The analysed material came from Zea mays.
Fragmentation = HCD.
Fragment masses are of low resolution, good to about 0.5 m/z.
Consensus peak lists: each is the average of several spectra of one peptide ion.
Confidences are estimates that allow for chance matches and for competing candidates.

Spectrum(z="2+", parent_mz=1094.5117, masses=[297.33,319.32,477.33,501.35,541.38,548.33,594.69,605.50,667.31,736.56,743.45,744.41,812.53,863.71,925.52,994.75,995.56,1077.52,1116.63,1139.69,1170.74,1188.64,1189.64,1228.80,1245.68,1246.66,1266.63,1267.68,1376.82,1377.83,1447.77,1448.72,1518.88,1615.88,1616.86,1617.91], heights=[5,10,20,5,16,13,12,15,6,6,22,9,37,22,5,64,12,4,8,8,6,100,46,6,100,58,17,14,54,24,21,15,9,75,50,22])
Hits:
#1 AEPM(+15.99)QPAAMGPPAGNFGASATAK [near certain, 99%]
Modifications: oxidation on M4; Molecular formula: C93H146N26O31S2; Share of listed intensity explained: 82%; Cleavages seen: 10 of 22; Residues whose order the peaks leave open: A1-Q5, P11-F16, S19-A20, T21-K23
Fragment ions: y13 at 1188.64 | y14 at 1245.68 | y18 at 1615.88 | y11 or y21(2+) at 994.75 | y14 M+1 at 1246.66 | y15 at 1376.82 | y18 M+1 at 1616.86 | y13 M+1 at 1189.64 | b8 at 812.53 | y15 M+1 at 1377.83 | y19-18(2+) at 863.71 | y16 at 1447.77 | y5 at 477.33 | y16 M+1 at 1448.72 | y7 at 605.50 | y6 at 548.33 | y3 at 319.32 | y17 at 1518.88 | y14-17 at 1228.80 | y13-18 at 1170.74 | b9-18 at 925.52